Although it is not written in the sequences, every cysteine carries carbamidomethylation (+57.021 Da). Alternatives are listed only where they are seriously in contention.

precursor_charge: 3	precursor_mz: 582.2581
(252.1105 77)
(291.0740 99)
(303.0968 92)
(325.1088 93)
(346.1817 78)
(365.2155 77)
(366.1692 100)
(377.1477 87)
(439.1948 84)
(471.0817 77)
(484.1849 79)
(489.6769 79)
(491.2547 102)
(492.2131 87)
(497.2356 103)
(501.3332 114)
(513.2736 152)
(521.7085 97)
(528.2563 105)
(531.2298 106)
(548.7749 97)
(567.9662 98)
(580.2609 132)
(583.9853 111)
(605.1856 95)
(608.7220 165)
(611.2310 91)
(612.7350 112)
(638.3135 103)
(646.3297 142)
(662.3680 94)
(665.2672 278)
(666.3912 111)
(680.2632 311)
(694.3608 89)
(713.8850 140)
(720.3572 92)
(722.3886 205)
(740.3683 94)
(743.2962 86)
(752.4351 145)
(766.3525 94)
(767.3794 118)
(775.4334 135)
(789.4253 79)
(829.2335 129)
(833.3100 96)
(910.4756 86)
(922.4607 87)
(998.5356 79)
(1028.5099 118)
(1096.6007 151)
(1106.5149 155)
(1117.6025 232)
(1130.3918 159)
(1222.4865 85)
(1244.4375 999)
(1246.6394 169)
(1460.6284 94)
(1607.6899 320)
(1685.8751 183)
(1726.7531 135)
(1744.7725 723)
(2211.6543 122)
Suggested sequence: HFCCIDCHNILAGK, 98%
Calculated monoisotopic mass: 1743.7644 Da
Matched intensity: 23%
Bond coverage: 7 of 13
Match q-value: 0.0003
Protein: Testin (Tesl1, B1AXB9)
Protein positions: 315-328
Taxon: Mus musculus
Neutral mass: 1743.752 Da
Stretches of unproven order: I5-D6, I10-K14
Identified fragments: b4²⁺ (303.0968), y5 (501.3332), b4 (605.1856), y7 (752.4351), b6 (833.3100), b8 (1130.3918), b9 (1244.4375), y12 (1460.6284), y13 (1607.6899)

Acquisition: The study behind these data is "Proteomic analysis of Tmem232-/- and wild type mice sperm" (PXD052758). The sample was prepared from Mus musculus. Recorded for this sample: material: sperm from caudal epididymis; time: 8 weeks old; multiplexed genotypes: Tmem232 knockout and wild type. Proteolysis was carried out with trypsin. MS used: timsTOF Pro. These are deconvoluted peaks, so an ion of higher charge, the precursor included, can appear at its 1+ m/z.